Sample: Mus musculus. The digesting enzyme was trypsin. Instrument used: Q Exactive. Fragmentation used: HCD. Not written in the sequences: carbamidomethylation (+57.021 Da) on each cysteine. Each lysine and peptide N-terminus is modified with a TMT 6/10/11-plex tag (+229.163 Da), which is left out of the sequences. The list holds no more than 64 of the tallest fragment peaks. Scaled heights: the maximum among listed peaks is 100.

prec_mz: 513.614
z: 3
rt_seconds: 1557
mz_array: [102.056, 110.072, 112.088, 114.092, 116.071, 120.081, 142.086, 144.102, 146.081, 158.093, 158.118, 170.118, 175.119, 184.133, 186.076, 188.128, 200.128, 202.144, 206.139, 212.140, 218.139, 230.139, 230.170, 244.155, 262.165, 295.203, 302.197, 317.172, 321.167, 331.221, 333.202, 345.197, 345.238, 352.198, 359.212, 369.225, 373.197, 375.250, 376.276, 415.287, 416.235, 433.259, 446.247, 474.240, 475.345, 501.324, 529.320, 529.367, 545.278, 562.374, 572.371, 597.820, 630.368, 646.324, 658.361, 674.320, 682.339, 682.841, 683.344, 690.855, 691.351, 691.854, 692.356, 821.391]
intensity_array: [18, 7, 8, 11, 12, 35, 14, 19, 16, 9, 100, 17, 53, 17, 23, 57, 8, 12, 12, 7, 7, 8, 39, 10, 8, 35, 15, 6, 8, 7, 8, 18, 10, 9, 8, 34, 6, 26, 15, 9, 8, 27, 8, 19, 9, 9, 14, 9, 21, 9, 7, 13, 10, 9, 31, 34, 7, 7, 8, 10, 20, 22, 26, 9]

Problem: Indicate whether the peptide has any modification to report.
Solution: No, nothing to report.

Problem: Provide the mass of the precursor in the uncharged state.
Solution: That works out to 1537.820 Da: (m/z − 1.00728) × 3.

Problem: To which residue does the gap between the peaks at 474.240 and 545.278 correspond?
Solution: The gap is 71.038, which matches alanine (A), residue mass 71.037.

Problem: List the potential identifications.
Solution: DEAEFEGKR (confidence 99%)

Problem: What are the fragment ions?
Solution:
102.056,imm. E
112.088,imm. R-NH3
120.081,imm. F
158.093,y1-NH3
175.119,y1
230.170,cleaved tag
295.203,y3^2
345.197,b1
433.259,y5^2
446.247,a2
474.240,b2
545.278,b3
572.371,y3-NH3
597.820,y8^2
646.324,a4
674.320,b4
821.391,b5